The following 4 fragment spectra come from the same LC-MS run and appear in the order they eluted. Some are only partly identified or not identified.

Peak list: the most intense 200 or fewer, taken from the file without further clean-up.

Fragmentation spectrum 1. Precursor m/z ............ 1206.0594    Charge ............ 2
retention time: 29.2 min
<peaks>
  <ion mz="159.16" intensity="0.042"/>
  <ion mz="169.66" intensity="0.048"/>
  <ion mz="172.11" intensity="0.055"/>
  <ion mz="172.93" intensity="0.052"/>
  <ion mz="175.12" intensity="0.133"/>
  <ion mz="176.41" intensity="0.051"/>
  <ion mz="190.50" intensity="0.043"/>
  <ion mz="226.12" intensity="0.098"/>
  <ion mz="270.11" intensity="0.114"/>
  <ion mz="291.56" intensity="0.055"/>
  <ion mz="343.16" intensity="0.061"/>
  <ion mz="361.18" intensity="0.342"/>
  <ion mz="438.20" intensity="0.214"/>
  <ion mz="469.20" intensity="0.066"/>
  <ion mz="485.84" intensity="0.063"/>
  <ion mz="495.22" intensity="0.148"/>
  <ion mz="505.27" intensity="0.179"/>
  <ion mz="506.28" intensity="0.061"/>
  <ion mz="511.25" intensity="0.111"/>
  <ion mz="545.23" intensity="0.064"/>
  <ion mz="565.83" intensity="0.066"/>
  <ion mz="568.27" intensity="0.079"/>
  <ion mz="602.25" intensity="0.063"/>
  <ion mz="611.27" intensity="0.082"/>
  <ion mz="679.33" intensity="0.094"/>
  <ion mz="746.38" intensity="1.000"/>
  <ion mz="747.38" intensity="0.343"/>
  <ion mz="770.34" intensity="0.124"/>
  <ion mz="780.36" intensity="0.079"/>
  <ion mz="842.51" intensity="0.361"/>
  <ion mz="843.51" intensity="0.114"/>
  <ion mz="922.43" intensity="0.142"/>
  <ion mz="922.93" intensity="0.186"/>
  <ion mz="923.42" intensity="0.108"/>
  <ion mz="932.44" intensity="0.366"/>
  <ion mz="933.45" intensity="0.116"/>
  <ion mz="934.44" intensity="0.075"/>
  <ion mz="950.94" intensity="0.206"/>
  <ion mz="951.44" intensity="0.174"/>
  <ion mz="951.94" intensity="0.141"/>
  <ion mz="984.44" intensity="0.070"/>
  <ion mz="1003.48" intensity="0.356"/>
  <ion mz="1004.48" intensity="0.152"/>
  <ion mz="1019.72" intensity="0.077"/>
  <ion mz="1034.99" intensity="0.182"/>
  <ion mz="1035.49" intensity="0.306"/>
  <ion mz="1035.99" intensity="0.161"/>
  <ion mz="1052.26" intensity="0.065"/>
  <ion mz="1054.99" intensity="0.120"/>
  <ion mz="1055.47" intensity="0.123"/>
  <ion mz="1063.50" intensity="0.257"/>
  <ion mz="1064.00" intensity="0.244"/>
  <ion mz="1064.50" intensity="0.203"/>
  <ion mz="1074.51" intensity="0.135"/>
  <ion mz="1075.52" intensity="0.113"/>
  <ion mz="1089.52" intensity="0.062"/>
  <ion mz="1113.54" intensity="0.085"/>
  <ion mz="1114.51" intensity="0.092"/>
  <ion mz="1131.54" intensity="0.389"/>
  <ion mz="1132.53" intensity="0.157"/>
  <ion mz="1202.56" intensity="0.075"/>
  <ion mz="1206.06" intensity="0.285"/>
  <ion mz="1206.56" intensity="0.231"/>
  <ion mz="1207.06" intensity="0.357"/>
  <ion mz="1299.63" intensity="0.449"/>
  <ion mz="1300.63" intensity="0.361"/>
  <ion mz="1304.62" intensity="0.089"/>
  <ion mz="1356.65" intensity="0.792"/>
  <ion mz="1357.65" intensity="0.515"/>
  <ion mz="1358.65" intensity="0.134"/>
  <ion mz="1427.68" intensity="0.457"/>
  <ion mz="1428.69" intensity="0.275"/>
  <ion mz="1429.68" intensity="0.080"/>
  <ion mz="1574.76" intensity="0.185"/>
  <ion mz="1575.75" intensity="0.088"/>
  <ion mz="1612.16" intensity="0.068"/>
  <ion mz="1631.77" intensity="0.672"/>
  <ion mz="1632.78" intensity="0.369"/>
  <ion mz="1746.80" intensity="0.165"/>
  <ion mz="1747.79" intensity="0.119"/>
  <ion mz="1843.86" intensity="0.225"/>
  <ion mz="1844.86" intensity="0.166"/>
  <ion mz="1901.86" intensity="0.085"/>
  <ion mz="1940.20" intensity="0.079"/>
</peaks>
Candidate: no reliable match

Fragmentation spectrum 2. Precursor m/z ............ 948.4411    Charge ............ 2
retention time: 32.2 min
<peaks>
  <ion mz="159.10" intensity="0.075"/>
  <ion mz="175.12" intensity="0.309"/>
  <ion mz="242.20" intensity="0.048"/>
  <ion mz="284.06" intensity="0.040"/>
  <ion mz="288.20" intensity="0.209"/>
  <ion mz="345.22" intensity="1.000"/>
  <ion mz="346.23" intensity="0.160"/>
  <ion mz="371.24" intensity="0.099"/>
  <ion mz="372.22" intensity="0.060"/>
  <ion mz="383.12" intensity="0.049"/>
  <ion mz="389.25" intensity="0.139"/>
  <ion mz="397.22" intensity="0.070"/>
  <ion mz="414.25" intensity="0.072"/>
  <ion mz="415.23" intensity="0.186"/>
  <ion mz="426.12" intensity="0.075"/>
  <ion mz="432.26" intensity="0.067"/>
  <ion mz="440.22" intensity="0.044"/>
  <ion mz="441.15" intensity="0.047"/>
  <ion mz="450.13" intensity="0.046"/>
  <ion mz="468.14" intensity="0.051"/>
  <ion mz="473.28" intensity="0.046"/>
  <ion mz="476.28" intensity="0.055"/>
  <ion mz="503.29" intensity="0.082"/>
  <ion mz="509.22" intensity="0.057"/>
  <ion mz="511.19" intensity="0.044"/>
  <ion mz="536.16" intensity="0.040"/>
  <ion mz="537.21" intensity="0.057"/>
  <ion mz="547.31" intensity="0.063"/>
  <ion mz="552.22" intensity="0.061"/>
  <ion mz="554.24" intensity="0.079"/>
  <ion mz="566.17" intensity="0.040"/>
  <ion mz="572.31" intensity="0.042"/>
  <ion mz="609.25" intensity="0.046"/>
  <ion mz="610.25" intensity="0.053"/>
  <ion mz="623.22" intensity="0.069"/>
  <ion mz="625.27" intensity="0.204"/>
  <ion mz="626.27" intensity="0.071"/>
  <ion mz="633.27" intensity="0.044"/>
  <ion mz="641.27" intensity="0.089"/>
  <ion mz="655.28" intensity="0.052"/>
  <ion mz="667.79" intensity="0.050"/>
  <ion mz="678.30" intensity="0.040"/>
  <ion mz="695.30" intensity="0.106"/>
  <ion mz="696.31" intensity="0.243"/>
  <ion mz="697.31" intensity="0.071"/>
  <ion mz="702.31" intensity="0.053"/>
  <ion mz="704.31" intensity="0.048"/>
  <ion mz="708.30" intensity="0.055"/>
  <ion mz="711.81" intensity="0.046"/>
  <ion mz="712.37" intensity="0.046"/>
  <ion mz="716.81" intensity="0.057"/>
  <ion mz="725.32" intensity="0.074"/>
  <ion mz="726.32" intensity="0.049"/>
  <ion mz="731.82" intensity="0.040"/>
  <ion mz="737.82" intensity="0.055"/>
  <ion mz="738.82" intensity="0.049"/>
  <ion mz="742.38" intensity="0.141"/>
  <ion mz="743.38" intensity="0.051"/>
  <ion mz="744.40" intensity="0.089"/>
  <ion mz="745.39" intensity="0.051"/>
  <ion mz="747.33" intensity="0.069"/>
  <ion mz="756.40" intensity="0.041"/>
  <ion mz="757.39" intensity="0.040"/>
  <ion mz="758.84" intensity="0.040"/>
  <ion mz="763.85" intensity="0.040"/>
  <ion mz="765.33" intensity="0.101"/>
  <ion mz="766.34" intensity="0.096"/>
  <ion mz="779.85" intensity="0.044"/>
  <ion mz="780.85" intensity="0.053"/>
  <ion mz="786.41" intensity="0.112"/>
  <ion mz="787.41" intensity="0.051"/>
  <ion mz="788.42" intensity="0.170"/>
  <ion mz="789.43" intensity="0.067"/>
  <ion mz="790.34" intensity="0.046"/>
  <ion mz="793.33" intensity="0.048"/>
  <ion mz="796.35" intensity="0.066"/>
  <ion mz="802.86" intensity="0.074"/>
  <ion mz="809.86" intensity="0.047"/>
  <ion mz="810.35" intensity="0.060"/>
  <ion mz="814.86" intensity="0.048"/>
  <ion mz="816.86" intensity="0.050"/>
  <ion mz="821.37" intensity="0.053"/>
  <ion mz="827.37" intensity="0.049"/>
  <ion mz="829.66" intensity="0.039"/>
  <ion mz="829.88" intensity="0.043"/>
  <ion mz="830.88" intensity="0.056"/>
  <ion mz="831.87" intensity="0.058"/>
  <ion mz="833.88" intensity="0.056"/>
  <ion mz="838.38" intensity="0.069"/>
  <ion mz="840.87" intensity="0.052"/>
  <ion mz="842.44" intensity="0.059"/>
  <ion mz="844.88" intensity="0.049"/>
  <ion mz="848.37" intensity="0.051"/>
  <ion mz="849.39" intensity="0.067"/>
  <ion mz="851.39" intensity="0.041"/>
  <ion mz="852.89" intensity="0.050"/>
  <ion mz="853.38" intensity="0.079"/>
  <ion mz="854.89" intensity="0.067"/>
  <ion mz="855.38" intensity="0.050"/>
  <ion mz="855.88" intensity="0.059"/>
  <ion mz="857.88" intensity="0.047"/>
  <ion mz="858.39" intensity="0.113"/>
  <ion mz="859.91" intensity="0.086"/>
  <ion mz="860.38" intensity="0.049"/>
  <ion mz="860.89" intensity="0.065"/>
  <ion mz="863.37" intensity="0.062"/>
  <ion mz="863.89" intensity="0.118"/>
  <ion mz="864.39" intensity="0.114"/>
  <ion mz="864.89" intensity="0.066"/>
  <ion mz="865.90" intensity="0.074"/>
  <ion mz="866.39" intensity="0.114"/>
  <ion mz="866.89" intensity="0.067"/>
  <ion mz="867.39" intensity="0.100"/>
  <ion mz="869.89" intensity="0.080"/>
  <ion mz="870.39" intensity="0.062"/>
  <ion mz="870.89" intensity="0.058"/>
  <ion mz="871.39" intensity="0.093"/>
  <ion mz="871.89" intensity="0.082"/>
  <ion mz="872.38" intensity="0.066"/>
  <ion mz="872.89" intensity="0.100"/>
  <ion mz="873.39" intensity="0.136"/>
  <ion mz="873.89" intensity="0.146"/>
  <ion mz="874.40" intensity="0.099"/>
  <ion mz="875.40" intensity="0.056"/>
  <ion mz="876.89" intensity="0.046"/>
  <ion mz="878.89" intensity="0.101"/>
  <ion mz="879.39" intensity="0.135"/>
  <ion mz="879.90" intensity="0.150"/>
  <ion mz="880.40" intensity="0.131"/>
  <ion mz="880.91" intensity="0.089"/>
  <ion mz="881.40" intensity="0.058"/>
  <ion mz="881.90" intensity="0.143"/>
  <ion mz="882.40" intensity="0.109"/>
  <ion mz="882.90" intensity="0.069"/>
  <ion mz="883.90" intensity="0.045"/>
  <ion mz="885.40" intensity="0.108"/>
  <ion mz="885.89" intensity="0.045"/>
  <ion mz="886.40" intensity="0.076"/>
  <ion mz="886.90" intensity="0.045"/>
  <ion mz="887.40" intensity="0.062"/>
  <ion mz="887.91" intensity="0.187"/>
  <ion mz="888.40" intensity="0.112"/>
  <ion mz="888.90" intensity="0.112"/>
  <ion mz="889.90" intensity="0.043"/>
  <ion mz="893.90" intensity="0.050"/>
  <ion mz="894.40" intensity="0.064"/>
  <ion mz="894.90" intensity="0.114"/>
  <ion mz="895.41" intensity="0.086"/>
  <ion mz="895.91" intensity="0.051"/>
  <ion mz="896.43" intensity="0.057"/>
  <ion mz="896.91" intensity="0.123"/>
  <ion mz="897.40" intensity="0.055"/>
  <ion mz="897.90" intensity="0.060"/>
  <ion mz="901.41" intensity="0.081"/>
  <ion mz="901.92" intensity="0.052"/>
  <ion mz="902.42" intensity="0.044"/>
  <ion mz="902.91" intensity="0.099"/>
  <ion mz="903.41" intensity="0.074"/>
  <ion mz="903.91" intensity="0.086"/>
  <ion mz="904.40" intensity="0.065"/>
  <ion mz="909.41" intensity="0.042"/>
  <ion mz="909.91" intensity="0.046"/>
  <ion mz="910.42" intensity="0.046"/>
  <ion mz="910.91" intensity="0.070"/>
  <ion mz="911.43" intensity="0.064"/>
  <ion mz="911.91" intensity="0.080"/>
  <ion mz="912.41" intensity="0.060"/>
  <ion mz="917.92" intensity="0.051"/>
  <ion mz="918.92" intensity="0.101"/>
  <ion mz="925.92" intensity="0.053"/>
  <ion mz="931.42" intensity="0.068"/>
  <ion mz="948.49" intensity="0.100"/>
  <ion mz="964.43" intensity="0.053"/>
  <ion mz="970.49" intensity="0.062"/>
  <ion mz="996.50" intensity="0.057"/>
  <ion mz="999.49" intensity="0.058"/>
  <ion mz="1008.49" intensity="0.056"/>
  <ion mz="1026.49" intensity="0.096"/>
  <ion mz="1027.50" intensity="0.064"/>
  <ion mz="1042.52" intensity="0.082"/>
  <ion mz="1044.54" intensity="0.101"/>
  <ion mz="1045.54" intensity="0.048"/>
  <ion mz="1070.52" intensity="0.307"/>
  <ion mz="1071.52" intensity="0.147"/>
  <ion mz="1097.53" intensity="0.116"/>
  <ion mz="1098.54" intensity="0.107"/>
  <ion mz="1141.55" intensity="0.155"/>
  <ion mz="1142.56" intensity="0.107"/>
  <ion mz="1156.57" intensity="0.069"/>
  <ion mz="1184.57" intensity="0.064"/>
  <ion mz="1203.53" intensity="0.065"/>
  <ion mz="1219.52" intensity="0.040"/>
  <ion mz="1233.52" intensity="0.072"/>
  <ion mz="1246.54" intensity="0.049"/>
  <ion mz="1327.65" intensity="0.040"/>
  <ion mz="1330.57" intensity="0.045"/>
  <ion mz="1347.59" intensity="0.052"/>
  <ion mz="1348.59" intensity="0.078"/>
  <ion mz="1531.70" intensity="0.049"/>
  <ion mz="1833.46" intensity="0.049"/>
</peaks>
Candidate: not identified

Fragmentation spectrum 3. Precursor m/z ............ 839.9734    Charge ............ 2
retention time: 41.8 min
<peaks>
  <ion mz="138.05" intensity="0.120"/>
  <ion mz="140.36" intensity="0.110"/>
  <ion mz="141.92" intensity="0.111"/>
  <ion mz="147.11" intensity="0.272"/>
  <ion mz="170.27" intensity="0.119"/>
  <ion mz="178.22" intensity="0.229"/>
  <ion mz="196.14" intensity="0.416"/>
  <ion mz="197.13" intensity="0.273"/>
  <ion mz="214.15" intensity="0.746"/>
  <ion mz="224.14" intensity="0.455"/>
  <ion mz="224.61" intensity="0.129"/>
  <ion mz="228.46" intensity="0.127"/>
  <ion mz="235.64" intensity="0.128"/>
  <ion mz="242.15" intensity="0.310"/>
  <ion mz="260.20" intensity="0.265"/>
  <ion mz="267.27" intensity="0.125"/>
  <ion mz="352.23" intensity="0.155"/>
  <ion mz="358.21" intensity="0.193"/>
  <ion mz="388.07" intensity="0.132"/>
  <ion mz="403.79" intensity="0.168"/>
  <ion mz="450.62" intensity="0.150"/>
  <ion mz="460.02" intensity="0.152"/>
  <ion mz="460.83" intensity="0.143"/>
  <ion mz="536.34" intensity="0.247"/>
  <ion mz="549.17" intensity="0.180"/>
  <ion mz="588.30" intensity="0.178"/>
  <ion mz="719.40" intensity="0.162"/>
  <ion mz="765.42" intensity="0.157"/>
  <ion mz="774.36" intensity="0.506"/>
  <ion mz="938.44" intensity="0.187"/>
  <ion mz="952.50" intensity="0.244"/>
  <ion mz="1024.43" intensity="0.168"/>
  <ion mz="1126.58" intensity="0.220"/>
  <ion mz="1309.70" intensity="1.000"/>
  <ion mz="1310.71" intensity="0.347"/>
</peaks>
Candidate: QIKPFITEADYLLK
Confidence: 0.90
Species: Flavobacterium johnsoniae
Peak labels: 1309.70 (y11); 214.15 (a2); 224.14 (b2-H2O); 1310.71 (y11 isotope); 242.15 (b2); 147.11 (y1); 260.20 (y2); 536.34 (y4); 952.50 (y8); 1126.58 (b10-NH3); 358.21 (int PFI); 588.30 (int PFITE); 719.40 (y12^2); 352.23 (b3-H2O)

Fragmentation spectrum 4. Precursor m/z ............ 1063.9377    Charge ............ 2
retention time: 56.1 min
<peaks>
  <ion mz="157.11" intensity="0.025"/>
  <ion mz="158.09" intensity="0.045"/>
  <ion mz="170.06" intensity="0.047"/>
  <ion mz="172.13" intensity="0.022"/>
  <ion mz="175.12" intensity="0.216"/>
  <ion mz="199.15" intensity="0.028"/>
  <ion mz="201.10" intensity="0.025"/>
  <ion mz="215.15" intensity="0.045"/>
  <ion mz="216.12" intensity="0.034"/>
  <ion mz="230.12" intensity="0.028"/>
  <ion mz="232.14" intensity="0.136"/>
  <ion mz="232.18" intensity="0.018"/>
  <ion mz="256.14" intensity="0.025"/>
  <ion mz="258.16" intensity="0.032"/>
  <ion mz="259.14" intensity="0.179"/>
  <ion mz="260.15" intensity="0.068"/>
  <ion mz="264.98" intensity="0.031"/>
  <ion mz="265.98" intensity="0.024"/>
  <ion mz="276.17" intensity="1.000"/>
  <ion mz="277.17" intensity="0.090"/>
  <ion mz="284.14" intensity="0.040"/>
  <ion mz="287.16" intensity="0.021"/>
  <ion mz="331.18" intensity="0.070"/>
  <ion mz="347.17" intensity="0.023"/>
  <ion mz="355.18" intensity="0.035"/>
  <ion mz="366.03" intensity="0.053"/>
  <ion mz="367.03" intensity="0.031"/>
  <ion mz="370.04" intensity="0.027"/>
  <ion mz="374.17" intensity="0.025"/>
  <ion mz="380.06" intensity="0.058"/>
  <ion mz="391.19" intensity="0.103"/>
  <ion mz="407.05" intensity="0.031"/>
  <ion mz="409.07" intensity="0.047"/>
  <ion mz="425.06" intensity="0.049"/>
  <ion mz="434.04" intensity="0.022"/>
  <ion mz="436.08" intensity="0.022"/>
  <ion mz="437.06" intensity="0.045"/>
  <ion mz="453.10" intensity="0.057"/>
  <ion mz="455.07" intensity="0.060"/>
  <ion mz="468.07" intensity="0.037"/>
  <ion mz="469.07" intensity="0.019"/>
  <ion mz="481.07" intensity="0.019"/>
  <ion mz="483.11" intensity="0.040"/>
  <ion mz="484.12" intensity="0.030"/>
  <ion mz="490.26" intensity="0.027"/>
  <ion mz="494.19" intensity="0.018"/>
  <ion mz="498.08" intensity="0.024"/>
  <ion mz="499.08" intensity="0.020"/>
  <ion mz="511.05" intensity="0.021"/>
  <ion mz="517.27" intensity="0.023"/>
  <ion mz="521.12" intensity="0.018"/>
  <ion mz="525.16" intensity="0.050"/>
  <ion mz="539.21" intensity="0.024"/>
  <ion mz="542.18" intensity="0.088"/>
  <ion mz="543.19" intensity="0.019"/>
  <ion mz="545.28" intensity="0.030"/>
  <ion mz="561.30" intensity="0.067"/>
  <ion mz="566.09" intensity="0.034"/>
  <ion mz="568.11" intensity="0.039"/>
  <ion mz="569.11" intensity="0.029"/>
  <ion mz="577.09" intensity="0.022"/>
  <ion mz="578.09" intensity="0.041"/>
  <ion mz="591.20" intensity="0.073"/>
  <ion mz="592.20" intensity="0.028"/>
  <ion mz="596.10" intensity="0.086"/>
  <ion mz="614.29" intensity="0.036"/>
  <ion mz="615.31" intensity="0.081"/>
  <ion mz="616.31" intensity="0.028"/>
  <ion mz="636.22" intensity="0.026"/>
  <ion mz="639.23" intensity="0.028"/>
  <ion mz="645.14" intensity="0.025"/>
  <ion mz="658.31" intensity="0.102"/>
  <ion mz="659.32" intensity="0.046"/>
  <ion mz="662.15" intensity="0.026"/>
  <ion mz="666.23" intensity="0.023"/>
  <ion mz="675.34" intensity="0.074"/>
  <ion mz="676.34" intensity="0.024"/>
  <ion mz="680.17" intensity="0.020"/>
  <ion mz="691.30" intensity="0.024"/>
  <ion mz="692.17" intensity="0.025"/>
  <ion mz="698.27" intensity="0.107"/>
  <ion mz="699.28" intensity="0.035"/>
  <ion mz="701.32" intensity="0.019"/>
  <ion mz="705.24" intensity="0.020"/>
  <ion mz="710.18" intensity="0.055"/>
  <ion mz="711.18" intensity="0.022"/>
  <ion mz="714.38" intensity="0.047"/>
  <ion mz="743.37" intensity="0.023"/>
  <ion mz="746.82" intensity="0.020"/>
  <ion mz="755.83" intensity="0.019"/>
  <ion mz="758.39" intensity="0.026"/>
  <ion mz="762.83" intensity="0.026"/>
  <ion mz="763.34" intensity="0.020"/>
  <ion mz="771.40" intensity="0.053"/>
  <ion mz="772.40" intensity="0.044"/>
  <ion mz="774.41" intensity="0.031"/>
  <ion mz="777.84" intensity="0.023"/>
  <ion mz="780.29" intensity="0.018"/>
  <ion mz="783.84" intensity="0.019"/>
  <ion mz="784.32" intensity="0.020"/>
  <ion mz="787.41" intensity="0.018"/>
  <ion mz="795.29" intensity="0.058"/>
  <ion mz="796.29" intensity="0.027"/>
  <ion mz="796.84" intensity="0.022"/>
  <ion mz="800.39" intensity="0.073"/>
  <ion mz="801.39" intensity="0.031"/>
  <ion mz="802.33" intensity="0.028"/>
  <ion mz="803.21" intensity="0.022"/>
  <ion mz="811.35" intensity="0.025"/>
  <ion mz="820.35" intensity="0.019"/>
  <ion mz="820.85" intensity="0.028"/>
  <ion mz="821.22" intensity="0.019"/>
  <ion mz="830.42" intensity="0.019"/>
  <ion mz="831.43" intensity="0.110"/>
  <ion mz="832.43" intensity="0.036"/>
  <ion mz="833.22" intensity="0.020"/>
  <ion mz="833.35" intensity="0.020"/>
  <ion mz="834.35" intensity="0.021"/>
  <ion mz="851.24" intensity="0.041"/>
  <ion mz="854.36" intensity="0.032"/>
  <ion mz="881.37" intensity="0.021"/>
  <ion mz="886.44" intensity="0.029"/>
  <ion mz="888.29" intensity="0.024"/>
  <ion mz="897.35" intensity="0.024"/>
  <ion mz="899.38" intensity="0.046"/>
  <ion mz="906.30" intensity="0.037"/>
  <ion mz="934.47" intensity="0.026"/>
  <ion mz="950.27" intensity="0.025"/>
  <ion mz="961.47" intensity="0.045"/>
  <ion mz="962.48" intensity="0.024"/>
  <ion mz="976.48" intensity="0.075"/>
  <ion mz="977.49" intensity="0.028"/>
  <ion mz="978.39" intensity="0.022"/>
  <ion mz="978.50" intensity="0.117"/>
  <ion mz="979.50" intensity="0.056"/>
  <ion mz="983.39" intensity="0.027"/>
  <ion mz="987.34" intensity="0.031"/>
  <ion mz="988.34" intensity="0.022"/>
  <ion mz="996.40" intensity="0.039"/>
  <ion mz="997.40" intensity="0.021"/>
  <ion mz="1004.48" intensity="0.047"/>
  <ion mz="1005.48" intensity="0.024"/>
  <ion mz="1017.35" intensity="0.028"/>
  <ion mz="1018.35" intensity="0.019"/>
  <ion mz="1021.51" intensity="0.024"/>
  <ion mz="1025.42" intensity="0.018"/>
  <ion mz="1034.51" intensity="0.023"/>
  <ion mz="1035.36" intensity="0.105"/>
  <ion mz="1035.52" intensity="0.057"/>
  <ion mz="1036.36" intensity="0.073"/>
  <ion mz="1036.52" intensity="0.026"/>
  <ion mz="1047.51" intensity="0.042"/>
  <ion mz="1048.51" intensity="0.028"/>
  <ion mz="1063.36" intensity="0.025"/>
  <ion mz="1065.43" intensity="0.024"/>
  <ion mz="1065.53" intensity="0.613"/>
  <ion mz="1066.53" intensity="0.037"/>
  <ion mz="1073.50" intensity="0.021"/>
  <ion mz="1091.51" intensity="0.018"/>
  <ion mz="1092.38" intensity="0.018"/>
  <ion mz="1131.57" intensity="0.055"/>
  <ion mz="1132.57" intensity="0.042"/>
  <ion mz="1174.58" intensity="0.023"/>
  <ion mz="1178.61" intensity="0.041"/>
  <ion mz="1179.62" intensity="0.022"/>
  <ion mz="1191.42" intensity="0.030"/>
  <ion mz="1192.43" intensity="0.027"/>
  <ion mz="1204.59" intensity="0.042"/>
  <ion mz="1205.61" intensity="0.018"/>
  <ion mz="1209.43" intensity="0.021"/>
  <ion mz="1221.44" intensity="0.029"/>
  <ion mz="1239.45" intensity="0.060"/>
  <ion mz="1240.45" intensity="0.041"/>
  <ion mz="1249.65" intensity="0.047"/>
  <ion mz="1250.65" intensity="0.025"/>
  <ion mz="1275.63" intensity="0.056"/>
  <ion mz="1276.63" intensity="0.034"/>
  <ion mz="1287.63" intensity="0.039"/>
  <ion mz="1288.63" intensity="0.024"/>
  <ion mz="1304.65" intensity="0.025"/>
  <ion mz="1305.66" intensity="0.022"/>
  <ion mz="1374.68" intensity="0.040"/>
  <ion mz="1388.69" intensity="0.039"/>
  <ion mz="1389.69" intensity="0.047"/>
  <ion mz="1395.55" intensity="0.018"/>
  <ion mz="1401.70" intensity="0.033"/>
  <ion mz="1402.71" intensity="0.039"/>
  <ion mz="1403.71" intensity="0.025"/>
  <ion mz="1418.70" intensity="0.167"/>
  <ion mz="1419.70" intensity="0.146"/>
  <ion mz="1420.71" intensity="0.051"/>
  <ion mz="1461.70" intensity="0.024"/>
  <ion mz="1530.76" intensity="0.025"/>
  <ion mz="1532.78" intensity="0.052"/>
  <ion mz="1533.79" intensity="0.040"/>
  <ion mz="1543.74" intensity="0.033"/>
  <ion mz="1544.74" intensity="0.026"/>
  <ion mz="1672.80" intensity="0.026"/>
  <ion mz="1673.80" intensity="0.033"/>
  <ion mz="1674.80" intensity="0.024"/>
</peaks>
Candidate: unidentified

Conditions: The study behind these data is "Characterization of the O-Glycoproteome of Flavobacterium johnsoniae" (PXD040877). Taxon: Flavobacterium johnsoniae UW101. Proteolysis was carried out with trypsin. Instrument | Orbitrap Fusion Lumos.